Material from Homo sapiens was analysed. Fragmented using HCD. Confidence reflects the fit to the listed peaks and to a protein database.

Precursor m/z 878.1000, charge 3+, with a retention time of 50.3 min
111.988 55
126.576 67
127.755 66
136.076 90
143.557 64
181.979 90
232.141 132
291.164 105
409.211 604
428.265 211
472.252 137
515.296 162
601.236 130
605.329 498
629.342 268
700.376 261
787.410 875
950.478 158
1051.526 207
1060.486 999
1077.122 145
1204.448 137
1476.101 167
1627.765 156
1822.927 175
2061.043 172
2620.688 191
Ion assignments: 232.141 (y2 +GR); 428.265 (y4 +PV); 515.296 (y5 +S); 629.342 (y6 +N); 700.376 (y7 +A); 787.410 (y8 +S); 950.478 (y9 +Y); 1051.526 (y10 +T); 1060.486 (b9); 409.211 (internal PPVN(deam)); 136.076 (immonium Y)
Proposed peptide: YPLEEPTTEPPVN(deam)LTYSANSPVGR
Est. probability: 90%
PTMs: deamidation on N13
Molecular formula: C117H178N28O41
Backbone bonds with an ion: 9 of 23
Protein match: Pancreatic adenocarcinoma up-regulated factor (ZG16B, Q96DA0)
Position in protein: 149-172
Species: Homo sapiens